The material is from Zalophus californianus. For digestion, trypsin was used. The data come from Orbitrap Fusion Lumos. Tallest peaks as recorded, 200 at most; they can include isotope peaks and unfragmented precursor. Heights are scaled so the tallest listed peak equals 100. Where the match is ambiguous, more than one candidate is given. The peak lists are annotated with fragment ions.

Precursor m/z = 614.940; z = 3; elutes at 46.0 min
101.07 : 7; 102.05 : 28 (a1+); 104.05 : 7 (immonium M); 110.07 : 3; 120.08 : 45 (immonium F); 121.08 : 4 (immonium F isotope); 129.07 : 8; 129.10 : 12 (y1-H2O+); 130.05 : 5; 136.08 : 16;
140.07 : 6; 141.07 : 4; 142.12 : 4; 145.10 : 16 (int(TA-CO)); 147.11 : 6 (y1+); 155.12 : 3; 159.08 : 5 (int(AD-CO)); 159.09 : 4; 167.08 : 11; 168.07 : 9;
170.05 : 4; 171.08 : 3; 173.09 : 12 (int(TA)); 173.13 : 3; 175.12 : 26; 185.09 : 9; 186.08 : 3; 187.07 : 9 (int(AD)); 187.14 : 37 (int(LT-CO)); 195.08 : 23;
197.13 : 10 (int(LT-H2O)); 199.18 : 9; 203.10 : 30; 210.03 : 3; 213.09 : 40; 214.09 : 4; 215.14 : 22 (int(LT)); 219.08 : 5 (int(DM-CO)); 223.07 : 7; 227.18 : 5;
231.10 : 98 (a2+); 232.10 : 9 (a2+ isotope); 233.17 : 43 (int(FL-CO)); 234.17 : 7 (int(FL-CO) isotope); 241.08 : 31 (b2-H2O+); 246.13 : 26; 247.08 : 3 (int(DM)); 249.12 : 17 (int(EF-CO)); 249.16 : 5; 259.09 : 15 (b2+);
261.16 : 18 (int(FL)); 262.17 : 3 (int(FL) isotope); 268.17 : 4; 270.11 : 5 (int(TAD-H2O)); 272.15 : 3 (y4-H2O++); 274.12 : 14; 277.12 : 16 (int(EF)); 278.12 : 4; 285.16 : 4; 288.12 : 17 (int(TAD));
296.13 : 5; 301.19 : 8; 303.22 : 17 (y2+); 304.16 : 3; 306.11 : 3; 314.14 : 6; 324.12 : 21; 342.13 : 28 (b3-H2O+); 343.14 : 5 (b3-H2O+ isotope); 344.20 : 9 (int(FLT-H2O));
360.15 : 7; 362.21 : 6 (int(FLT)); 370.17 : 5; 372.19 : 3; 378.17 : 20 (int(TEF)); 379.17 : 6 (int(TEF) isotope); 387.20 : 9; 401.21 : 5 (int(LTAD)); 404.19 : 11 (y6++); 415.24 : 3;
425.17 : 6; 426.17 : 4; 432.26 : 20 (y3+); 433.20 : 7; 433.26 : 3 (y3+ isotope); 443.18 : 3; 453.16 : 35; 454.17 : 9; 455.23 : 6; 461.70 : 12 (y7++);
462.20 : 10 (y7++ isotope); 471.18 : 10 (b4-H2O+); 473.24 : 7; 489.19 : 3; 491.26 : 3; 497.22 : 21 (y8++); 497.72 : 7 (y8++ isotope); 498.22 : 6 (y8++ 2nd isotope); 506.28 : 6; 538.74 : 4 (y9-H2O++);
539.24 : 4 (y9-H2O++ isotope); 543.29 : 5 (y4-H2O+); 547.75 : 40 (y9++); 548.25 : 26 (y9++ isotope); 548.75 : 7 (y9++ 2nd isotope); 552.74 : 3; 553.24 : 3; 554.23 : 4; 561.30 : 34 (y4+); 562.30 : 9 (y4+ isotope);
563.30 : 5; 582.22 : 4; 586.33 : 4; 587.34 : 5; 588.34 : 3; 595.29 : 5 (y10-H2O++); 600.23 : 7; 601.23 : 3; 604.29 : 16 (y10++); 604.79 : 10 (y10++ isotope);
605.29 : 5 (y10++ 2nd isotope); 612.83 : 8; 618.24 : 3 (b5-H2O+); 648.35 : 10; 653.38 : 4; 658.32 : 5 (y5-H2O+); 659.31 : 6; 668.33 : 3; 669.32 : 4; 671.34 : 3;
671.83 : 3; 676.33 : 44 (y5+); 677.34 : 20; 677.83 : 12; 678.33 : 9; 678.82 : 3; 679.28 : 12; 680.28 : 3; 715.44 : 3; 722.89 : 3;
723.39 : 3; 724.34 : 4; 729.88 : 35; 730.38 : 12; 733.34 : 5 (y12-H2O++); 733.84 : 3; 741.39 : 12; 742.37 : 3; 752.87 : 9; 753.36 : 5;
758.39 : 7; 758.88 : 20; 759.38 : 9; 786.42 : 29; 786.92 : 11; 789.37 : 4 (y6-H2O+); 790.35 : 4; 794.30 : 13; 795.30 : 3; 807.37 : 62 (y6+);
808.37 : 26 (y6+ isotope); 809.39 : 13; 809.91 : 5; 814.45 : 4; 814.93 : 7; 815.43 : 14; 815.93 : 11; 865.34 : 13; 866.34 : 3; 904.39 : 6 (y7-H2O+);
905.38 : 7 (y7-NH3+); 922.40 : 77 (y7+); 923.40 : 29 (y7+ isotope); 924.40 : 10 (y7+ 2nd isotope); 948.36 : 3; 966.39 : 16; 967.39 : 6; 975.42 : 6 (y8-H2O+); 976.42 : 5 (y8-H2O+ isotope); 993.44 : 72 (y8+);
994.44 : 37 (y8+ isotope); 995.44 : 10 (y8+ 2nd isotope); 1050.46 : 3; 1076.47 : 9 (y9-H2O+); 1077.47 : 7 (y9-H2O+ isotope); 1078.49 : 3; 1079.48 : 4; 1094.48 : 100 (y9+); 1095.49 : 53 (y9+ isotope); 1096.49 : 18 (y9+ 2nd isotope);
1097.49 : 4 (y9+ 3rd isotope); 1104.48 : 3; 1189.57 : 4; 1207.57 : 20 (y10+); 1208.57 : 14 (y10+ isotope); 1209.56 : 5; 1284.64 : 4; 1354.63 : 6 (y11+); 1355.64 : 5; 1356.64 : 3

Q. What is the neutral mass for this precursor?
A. 1841.798 Da, obtained as 3 × (m/z − 1.00728).

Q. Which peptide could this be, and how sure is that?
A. {"EETEFLTADMDEERK": "99%"}

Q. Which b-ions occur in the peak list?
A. b2.

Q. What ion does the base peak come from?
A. The ion y9+ gives the peak at m/z 1094.48; it corresponds to the last 9 residues (TADMDEERK), charge 1+.

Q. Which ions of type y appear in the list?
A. y1, y2, y3, y4, y5, y6, y7, y8, y9, y10 and y11.